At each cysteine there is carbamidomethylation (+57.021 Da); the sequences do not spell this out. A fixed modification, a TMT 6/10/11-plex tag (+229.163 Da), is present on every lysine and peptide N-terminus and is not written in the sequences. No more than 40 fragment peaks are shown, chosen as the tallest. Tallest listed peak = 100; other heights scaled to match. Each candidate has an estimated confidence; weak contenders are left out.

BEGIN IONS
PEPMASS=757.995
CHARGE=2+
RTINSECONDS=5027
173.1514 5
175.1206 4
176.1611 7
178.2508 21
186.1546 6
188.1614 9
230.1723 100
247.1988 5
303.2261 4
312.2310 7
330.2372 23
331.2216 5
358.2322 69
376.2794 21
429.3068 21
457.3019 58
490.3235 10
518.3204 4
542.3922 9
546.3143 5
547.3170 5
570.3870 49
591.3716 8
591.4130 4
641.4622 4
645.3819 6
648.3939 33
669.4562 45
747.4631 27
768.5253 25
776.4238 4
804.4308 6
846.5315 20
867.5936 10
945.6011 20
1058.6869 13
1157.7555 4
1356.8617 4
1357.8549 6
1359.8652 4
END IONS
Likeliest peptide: QVIVVVGTNK
Confidence: 99%
Also possible: n/a
Mods: only the fixed ones; Bonds covered: 9 of 9; Measured neutral mass: 1513.975 Da; Stretches of unproven order: none
Peak identities:
ion	m/z
y1 +K	376.2794
y2 +N	490.3235
y3 +T	591.3716
y4 +G	648.3939
y5 +V	747.4631
y6 +V	846.5315
y7 +V	945.6011
y8 +I	1058.6869
y9 +V	1157.7555
b1 +Q	358.2322
b2 +V	457.3019
b3 +I	570.3870
b4 +V	669.4562
b5 +V	768.5253
b6 +V	867.5936
a1	330.2372
a2	429.3068
a3	542.3922
a4	641.4622
int. VIV	312.2310
tag ion	230.1723

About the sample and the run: The sample analysed here came from Desulfitobacterium hafniense DCB-2. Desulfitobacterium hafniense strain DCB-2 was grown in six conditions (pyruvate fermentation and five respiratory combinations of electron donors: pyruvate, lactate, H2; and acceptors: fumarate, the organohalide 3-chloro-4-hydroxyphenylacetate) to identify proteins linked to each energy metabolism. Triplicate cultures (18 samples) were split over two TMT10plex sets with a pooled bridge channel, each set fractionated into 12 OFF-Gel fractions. Experimental condition: strain: DCB-2; material: cells; extract: OFF-Gel peptide fraction; fraction: 12. Digestion enzyme: trypsin. Precursors were fragmented using HCD; instrument: Orbitrap Fusion Lumos.